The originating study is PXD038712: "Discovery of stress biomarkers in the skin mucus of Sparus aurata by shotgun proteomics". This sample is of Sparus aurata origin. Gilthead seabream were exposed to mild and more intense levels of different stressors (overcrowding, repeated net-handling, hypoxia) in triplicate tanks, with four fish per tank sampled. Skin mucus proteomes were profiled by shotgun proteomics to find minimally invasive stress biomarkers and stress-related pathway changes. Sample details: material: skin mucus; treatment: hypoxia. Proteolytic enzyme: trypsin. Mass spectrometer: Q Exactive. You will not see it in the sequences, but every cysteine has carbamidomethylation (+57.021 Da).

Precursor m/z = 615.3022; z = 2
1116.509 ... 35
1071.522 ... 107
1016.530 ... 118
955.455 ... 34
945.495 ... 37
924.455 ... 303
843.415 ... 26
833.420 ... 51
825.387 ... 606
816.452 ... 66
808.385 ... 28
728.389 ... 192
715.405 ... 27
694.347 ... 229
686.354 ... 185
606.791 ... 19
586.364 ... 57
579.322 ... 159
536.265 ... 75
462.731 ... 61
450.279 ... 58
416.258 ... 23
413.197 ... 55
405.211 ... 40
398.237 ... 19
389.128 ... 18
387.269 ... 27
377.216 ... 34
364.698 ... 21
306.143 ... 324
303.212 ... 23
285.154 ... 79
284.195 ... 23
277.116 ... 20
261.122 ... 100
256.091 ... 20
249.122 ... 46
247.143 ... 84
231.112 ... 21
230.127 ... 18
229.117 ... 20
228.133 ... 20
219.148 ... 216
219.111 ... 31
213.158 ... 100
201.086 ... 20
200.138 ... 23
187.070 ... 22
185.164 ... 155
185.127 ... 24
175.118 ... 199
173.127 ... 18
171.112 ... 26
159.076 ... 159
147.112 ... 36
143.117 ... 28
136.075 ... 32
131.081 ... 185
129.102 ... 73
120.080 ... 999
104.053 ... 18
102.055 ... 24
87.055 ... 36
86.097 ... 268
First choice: SAFVMDEFKR [99%]
Modifications: none | Formula: C55H84N14O16S | Precursor mass error: -1.0 ppm | Intensity explained: 66% | Backbone bonds with an ion: 8 of 9 | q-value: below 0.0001 | Protein match: Eukaryotic translation elongation factor 1 gamma (EEF1G, A0A671VRW6) | Species: Sparus aurata | Neutral mass: 1228.590 Da
Peak annotations: 102.055 = E immonium, 104.053 = M immonium, 120.080 = F immonium, 131.081 = a2, 159.076 = b2, 175.118 = y1, 219.111 = AF internal, 219.148 = FV-CO internal, 231.112 = VM internal, 247.143 = FV internal, 249.122 = EF-CO internal, 277.116 = EF internal, 303.212 = y2, 306.143 = b3, 377.216 = a4, 405.211 = b4, 413.197 = y6++, 450.279 = y3, 462.731 = y7++, 536.265 = y8++, 579.322 = y4, 606.791 = parent-NH3++, 694.347 = y5, 825.387 = y6, 924.455 = y7, 1071.522 = y8
Likely interfering peptide: VLAETEGILQR (2+, m/z 614.85): 213.158 = b2, 284.195 = b3, 416.258 = y3, 586.364 = y5, 715.405 = y6, 816.452 = y7, 945.495 = y8, 1016.530 = y9